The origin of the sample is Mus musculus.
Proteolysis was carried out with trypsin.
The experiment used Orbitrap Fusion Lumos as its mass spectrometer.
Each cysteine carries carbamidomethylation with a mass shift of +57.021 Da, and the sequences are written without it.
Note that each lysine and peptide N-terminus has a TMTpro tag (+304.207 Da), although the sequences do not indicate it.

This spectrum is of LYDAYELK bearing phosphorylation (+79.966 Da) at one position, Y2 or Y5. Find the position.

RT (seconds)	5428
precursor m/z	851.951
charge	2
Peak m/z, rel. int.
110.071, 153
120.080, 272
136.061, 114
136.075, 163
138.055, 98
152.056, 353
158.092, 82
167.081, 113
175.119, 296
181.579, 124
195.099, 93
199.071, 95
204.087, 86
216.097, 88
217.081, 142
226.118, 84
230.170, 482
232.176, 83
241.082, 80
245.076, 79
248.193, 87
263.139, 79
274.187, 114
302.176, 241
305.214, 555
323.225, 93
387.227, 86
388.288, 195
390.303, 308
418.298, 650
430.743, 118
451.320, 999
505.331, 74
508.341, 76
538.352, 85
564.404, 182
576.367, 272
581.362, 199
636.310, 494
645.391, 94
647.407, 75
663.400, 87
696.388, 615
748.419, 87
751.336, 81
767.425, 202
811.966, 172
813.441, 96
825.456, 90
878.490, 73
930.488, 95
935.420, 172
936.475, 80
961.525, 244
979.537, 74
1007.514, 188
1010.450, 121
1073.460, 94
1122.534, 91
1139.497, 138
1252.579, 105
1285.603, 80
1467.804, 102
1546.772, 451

The site is Y5, and the peptide is written LYDAY[+79.9663]ELK. ion(s): b2+ at 581.362, b3+ at 696.388 and b4+ at 767.425 | fits: Y5 | does not fit: Y2.

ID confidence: 99%
Fragment annotation:
- immonium Y, 136.075
- tag ion, 305.214
- a1+, 390.303
- b1+, 418.298
- y1+, 451.320
- y2+, 564.404
- b2+, 581.362
- b3+, 696.388
- b4+, 767.425
- y4+, 936.475
- y5+, 1007.514
- b5+, 1010.450
- y6+, 1122.534
- b6+, 1139.497
- b7+, 1252.579
- y7+, 1285.603